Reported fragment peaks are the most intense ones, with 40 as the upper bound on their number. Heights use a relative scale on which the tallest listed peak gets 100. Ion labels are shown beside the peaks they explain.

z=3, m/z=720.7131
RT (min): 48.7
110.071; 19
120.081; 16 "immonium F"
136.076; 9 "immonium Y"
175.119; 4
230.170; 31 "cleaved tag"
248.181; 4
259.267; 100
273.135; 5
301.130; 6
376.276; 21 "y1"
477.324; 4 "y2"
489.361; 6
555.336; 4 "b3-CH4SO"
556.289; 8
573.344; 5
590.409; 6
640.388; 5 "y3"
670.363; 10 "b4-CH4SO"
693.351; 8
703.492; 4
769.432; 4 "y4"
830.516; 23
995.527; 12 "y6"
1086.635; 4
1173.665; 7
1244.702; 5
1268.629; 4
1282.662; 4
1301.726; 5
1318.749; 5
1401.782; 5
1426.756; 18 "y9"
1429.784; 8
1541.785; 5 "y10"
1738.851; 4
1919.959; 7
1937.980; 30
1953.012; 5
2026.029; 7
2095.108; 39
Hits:
1) (+229.16)-M(+15.99)LEDRQFPEEYTK(+229.16) | very likely, 90%
Mass error: +9.3 ppm
Intensity explained: 29%
Backbone bonds with an ion: 7 of 12
Protein: Global transcriptional regulator CodY (codY, P39779)
Residues: 65-77
Order not shown by the fragments: M1-E3, R5-F7, P8-E9

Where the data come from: Organism: Bacillus subtilis PY79. Sample conditions: strain: PY79; material: mature spores; extract: high pH reversed-phase peptide fraction; fraction: 2. The protease here was trypsin. Source instrument: Orbitrap Fusion.